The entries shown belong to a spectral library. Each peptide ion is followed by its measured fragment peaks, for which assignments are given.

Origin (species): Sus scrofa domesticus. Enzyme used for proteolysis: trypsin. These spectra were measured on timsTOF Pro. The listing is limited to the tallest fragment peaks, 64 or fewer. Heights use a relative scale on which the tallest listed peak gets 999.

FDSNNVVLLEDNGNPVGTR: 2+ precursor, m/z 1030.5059
263.107=175 = b2
333.188=252 = y3
357.454=84
418.171=63
427.230=205 = internal-NNVV
430.211=76
432.253=69 = y4
485.192=66
491.189=66
516.959=74
529.309=999 = y5
530.214=89
533.197=228
540.315=98
552.443=74
554.353=65
567.238=96
573.232=69
574.299=95
578.222=242 = b5
611.325=88
629.289=210
643.351=205 = y6
649.302=98
650.282=104
668.281=72
677.287=752 = b6
692.307=65
693.365=101
700.380=321 = y7
704.222=81
748.359=99 = a7
773.381=160
776.357=677 = b7
793.376=113
811.397=82
814.420=225 = y8
826.392=76
844.455=80
857.427=104
862.449=64
887.424=72
889.447=474 = b8
890.894=65
895.630=90
899.459=75 = y17^2+
903.450=93
929.446=652 = y9
953.962=93
972.954=72
1002.516=398 = b9
1006.007=114
1007.994=80
1021.504=266 = precursor-H2O^2+
1021.991=711 = precursor-NH3^2+
1032.294=96
1045.050=72
1058.481=988 = y10
1095.291=93
1131.564=134 = b10
1171.569=468 = y11
1284.655=356 = y12
1383.727=158 = y13
1385.739=77
Conf.: 99%

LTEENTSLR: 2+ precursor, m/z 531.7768
289.162=102
326.167=198 = b3-H2O
344.179=93 = b3
353.626=95
375.235=237 = y3
378.138=167
384.764=307
386.704=82
395.167=163
405.253=90
407.189=188
412.763=245
427.546=108
431.599=118
435.700=95
445.257=249
445.762=563
448.005=112
453.569=134
455.140=100
455.767=156
459.185=83
466.714=162 = y8-NH3^2+
471.226=134
475.230=258 = y8^2+
475.725=99
476.282=332 = y4
486.267=87
499.582=127
499.745=128
517.306=99
519.342=93
522.774=86 = precursor-H2O^2+
523.263=109 = precursor-NH3^2+
525.193=90
526.962=137
549.284=84
582.230=217
590.279=103
590.323=497 = y5
605.296=128
629.367=135
668.317=130
679.623=87
696.322=77
700.332=77
703.345=95
719.367=860 = y6
725.413=86
745.314=80
749.368=111
752.379=76
756.389=95
757.405=122
759.345=76
761.430=79
777.459=82
812.404=138
817.243=122
848.412=999 = y7
851.406=79
906.439=98
949.457=754 = y8
959.437=105
Conf.: 99%